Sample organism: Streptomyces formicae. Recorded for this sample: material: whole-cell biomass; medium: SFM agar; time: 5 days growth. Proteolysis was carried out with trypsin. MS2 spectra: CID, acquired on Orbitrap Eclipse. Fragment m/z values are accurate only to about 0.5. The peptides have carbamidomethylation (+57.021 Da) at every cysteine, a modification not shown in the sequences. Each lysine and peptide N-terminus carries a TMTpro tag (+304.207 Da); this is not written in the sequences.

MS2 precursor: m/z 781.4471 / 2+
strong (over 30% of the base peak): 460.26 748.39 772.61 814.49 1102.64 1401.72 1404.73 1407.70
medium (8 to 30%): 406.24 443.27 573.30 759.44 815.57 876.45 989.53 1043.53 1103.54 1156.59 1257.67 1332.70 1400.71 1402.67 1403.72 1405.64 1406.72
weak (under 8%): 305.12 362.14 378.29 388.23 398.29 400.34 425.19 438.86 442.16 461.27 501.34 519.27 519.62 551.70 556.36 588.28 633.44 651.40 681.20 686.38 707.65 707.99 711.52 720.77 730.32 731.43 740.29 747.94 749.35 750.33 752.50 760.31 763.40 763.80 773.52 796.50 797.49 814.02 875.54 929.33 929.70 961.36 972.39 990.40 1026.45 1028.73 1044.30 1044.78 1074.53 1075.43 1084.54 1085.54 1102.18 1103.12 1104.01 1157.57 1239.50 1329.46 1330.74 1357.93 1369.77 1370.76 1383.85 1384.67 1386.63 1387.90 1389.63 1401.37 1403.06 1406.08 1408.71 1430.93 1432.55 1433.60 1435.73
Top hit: TINDQLIPTSR (99%)
Mods: only the fixed ones | Theoretical neutral mass: 1560.8796 Da | Precursor error: +0.0 ppm | Matched intensity: 57% | Organism: Streptomyces formicae | Observed mass: 1560.880 Da | Residues whose order the peaks leave open: P8-R11
Peak labels: b1 = 406.24; y4-H2O = 442.16; y4-NH3 = 443.27; y4 = 460.26; y4 iso1 = 461.27; b2 = 519.27; y5 = 573.30; b3 = 633.44; y6 = 686.38; b4-H2O = 730.32; b4-NH3 = 731.43; b4 = 748.39; b4 iso1 = 749.35; prec-H2O²⁺ = 772.61; y7-H2O = 796.50; y7-NH3 = 797.49; y7 = 814.49; y7 iso1 = 815.57; b5 = 876.45; b6 = 989.53; b6 iso1 = 990.40; y9 = 1043.53; b7-NH3 = 1085.54; b7 = 1102.64; y10 = 1156.59; y10 iso1 = 1157.57